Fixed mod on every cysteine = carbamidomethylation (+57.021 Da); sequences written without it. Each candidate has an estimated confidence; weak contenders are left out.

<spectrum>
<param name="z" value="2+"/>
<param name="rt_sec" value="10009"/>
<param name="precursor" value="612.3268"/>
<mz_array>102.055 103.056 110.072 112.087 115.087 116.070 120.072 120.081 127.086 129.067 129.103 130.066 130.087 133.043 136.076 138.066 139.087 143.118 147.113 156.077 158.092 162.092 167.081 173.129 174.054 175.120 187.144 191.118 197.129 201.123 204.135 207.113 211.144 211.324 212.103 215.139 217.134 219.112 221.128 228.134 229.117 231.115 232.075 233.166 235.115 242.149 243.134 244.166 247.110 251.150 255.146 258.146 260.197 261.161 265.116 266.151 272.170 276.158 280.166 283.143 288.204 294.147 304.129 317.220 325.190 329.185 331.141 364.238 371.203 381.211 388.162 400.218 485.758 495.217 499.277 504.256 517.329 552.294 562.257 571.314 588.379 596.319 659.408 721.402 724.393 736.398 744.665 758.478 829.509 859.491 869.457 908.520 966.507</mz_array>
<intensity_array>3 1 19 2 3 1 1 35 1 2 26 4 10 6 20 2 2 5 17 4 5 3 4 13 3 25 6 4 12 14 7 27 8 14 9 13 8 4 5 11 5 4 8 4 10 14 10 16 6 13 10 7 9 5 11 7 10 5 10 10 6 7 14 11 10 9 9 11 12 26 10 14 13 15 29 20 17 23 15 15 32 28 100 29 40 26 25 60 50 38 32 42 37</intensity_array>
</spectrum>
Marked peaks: y1 (147.113) | y2 (260.197) | y3 (317.220) | y5 (517.329) | y6 (588.379) | y7 (659.408) | y8 (758.478) | y9 (829.509) | y1-H2O (129.103) | y1-NH3 (130.087) | a2 (207.113) | internal-AVA (242.149) | internal-SLG (258.146) | internal-VAAS (329.185) | internal-CAV (331.141) | imm F (120.081) | imm C(cam) (133.043)
Proposed sequence: SFCAVAASLGLK
Estimated probability: 99%
Competing matches: none in contention
PTMs: only the fixed ones
Calculated monoisotopic mass: 1222.6380 Da
Precursor error: +0.9 ppm
Bond coverage: 8 of 11
Protein match: mRNA (guanine-N(7))-methyltransferase (BN1205_020250, B9Q401)
Position in protein: 1096-1107
Observed mass: 1222.639 Da
Order not fixed by the main ion series: S1-C3, S8-L9

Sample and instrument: The study covers Homo sapiens and Toxoplasma gondii RH. Sample conditions: strain: RH AP2XII-1 mAID / AP2XI-2 mAID; material: infected human foreskin fibroblast cells; genotype: AP2XII-1 and AP2XI-2 conditional double knockdown (auxin-inducible degron); treatment: indole-3-acetic acid (AP2 depletion); time: 48 h; medium: DMEM with 10% fetal bovine serum. Peptides were generated by digestion with trypsin. Instrument for these spectra: Q Exactive HF.